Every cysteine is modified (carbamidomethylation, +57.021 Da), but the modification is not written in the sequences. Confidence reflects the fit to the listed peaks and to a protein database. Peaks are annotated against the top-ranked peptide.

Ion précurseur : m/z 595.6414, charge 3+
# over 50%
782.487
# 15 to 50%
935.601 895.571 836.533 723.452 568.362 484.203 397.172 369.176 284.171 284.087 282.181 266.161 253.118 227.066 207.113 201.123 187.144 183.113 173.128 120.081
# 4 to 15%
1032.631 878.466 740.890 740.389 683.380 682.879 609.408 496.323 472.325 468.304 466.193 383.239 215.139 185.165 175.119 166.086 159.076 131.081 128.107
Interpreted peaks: 175.119 y1, 472.325 y4, 782.487 y7, 895.571 y8, 1032.631 y9, 682.879 y12++, 740.389 y13++, 159.076 b2, 131.081 a2, 120.081 imm(F), 683.380 y12++ isotope, 740.890 y13++ isotope
Interpretation: ASFDTCAHLPNVALLR
How sure: 0.99
Mods: only the fixed ones
Formula: C78H125N23O23S
Explained intensity: 32%
Bonds covered: 8 of 15
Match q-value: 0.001
Measured neutral mass: 1783.902 Da
Order taken from the database: A1-S2, T5-A7, P10-V12, A13-L15

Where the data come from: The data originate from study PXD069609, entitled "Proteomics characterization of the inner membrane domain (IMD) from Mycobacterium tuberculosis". Sample species: Mycobacterium tuberculosis TBR27. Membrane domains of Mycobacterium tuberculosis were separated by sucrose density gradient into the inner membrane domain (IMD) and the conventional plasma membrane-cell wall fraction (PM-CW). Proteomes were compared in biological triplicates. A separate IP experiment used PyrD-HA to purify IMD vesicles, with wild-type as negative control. Conditions of this sample: material: inner membrane domain fraction; medium: Middlebrook 7H9 with OADC. Proteolytic enzyme: trypsin. The instrument used was Q Exactive.